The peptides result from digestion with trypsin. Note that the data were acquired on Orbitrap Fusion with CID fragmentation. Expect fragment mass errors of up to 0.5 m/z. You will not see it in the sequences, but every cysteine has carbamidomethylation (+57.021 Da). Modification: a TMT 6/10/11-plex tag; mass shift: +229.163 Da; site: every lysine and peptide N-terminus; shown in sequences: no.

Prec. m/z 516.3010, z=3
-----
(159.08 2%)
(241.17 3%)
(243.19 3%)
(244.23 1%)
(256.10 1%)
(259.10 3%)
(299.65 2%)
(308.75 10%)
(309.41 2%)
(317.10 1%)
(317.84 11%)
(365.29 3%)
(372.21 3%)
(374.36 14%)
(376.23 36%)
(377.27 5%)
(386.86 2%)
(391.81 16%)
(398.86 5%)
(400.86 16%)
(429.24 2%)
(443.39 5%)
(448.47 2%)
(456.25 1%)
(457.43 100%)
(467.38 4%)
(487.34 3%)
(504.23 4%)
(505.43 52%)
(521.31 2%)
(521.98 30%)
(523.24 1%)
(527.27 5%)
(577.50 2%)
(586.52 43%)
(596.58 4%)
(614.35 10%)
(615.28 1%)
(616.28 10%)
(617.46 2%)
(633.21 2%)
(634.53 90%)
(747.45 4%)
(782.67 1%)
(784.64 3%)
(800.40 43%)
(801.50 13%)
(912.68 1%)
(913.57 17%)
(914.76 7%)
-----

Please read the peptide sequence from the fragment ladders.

The neutral mass is 1545.881 Da for the 3+ precursor at m/z 516.3010.

The y ions, taken from the C-terminus, build up from water plus a proton (19.018):
y1 376.23: +357.21 = K(+229.16)
y2 505.43: +129.20 = E
y3 634.53: +129.10 = E
y4 747.45: +112.92 = L/I
The gap from the last y ion to the whole peptide (MH+) is 799.44, which corresponds to a gap, not read here

b series, read from the N-terminus, starting from a proton (1.007):
b 527.27: +526.26 = possibly C(+57.02) + H, after taking off the terminal +229.16
b 614.35: +87.08 = S
b 800.40: +186.05 = W
b 913.57: +113.17 = L/I
Subtracting water and the last b ion from MH+: 615.31 = a gap, not read here

Sequence with mass gaps: [526.26 Da]SWLEEK. Leu and Ile weigh the same, so both are written L.

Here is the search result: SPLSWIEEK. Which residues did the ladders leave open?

- (+229.16)-SPL: calculated 526.332, observed 526.26
Peptide mass: 1545.881 Da (calculated).

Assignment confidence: 0.99
Labelled peaks: immonium W = 159.08, y(3)++ = 317.84, y(4)-H2O++ = 365.29, y(4)++ = 374.36, y(1) = 376.23, y(1) 13C = 377.27, b(5)-H2O++ = 391.81, b(5)++ = 400.86, b(6)-H2O++ = 448.47, b(6)++ = 457.43, y(5)++ = 467.38, y(2)-H2O = 487.34, y(2) = 505.43, b(7)++ = 521.98, b(3) = 527.27, b(8)++ = 586.52, b(4) = 614.35, b(4) 13C = 615.28, y(8)++ or y(3)-H2O = 616.28, y(3) = 634.53, y(4) = 747.45, b(5) = 800.40, b(5) 13C = 801.50, b(6) = 913.57, b(6) 13C = 914.76